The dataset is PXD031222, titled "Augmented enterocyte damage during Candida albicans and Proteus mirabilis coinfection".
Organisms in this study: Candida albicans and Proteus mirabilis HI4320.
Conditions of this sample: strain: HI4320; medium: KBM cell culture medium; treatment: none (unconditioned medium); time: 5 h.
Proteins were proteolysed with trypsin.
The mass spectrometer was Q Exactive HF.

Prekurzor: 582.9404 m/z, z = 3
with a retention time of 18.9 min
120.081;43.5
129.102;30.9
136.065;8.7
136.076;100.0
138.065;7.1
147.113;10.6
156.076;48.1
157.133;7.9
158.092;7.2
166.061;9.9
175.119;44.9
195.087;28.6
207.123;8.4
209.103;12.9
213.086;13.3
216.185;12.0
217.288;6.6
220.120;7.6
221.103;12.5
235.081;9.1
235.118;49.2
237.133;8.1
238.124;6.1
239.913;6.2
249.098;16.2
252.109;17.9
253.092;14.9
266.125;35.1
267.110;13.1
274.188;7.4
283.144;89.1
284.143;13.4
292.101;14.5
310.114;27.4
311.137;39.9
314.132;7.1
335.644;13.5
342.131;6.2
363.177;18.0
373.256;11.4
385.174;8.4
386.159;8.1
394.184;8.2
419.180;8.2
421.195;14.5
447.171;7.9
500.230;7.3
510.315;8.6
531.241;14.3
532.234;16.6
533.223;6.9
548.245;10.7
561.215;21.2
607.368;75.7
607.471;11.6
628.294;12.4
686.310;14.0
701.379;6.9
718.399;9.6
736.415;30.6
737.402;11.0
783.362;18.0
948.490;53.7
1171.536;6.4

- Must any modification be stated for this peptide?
  Modifications to report: none.

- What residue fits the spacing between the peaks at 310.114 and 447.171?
  Here the gap is 137.057, a match for histidine (H) with its residue mass of 137.059.

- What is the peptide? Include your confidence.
  HGDHNHTPDEPHVVR - confident

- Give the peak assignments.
  y5 607.368; y8 948.490; y1 175.119; y6 736.415; b2 195.087; b3 310.114; b5 561.215; b3-H2O 292.101; y3 373.256; y6-H2O 718.399; y4 510.315; a4 419.180; b4 447.171; y2 274.188; y1-NH3 158.092; internal TPD 314.132; a5 533.223; internal PDE 342.131